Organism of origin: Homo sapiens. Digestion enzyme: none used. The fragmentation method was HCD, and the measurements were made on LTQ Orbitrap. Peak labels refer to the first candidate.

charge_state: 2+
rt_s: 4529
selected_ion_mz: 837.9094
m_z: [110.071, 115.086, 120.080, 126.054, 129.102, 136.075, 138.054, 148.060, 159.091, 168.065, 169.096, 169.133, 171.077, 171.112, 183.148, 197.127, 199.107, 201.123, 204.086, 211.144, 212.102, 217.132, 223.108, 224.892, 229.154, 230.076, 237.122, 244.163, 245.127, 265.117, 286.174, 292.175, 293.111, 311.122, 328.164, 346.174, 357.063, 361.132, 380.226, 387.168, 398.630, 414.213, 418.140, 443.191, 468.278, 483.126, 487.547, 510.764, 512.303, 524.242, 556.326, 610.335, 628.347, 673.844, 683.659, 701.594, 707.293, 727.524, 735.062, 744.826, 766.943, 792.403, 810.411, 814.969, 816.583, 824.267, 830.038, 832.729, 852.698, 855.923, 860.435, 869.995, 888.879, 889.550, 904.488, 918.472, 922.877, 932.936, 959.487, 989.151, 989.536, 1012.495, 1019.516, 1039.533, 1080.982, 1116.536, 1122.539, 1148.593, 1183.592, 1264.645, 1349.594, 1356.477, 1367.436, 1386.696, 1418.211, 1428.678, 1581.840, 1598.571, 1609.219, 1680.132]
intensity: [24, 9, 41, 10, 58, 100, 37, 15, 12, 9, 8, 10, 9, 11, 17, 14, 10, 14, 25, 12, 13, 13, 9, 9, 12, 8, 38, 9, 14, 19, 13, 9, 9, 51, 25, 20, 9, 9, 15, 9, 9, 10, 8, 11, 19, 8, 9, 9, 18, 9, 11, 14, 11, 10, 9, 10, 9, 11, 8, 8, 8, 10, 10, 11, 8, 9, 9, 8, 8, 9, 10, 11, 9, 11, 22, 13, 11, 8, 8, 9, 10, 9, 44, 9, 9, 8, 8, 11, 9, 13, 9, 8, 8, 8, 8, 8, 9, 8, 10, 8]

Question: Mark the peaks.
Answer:
120.080: F immonium
136.075: Y immonium
148.060: y1
171.112: a2
199.107: b2
293.111: y2-H2O
311.122: y2
328.164: int PFT-H2O
346.174: int PFT
387.168: b4
414.213: int PGMK
610.335: b6-H2O
628.347: b6
673.844: b12-H2O++
904.488: b8
1019.516: b9

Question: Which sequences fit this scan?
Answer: TPGMKIYIDPFTYE (prob. 99%)

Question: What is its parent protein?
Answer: Ephrin type-B receptor 2 (EPHB2, P29323), residues 590 to 603.

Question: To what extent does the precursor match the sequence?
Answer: The calculated m/z equals 837.9078; accordingly, the error equals +1.9 ppm.

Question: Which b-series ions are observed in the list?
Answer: b2, b4, b6, b8 and b9.